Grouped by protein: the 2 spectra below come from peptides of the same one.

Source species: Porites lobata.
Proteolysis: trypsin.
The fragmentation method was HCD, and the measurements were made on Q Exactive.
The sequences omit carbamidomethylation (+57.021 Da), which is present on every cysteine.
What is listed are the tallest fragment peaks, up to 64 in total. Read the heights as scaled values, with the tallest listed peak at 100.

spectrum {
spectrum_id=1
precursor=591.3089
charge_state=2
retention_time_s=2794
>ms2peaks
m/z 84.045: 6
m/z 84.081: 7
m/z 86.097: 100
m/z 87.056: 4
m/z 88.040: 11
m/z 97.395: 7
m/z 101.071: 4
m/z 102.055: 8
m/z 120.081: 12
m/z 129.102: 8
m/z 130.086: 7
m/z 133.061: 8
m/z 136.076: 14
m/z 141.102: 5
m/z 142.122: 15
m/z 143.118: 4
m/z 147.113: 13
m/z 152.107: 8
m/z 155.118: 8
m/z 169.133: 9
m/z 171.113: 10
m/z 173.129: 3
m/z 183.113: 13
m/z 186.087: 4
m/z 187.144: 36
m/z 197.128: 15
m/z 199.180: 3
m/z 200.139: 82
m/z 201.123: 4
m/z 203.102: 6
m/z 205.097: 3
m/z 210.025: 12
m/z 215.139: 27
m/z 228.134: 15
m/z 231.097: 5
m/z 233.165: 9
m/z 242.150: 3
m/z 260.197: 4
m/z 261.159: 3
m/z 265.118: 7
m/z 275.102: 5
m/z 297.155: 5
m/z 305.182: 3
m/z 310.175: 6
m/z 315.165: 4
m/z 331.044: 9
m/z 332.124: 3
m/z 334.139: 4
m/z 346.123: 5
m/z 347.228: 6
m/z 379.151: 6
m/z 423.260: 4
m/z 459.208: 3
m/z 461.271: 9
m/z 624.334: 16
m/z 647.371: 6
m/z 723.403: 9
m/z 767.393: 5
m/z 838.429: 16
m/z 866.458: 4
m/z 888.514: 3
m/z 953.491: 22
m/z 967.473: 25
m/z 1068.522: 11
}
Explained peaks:
y1 +K	147.113
y2 +L	260.197
y3 +S	347.228
y4 +N	461.271
y5 +Y	624.334
y6 +V	723.403
y7 +D	838.429
y8 +E	967.473
y9 +T	1068.522
b2 +LT	215.139
b4 +ED	459.208
y1-18	129.102
y1-17	130.086
b2-18	197.128
a2	187.144
int. SL-28	173.129
int. SL-18	183.113
int. SL	201.123
int. TE-28	203.102
int. TE	231.097
int. NSL-18	297.155
int. NSL	315.165
int. TED	346.123
Imm-E-18	84.045
Imm-K-17	84.081
Imm-L/I	86.097
Imm-N	87.056
Imm-D	88.040
Imm-E	102.055
Imm-Y	136.076
First choice: LTEDVYNSLK (confident)

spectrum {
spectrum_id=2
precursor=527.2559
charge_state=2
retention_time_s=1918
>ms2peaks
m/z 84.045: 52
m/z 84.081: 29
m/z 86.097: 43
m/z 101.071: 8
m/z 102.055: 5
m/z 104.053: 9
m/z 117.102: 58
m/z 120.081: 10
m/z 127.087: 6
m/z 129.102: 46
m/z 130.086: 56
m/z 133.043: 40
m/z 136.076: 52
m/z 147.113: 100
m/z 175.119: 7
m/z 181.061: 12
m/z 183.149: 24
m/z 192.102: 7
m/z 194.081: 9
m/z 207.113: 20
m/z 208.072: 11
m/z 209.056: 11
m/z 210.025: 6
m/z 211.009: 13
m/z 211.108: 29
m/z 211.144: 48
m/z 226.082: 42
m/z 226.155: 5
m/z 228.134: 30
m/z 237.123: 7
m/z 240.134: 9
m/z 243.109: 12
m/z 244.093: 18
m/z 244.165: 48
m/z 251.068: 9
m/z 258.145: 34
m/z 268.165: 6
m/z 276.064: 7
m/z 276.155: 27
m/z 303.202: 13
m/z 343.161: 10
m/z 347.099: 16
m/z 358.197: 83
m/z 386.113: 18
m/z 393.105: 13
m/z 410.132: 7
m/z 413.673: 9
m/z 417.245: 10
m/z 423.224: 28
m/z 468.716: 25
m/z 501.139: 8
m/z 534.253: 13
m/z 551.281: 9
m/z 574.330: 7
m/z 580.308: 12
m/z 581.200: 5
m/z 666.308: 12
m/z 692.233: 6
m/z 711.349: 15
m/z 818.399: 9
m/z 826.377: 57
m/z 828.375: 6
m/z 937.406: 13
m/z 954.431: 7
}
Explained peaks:
y1 +K	147.113
y3 +GV	303.202
y4 +N	417.245
y5 +Y	580.308
y6 +M	711.349
y7 +D	826.377
y8 +Q	954.431
b2 +VQ	228.134
b3 +D	343.161
y1-18	129.102
y1-17	130.086
y8-17	937.406
y8-18(2+)	468.716
b2-17	211.108
Imm-Q-17	84.045
Imm-K-17	84.081
Imm-Q	101.071
Imm-M	104.053
Imm-Y	136.076
First choice: VQDMYNGVK (confident)

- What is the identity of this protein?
  Arginine kinase (PLOB_00011078, A0ABN8QZ33).

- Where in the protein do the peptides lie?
  LTEDVYNSLK (73-82), VQDMYNGVK (383-391).

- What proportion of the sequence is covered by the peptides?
  3% (19 of 757 residues).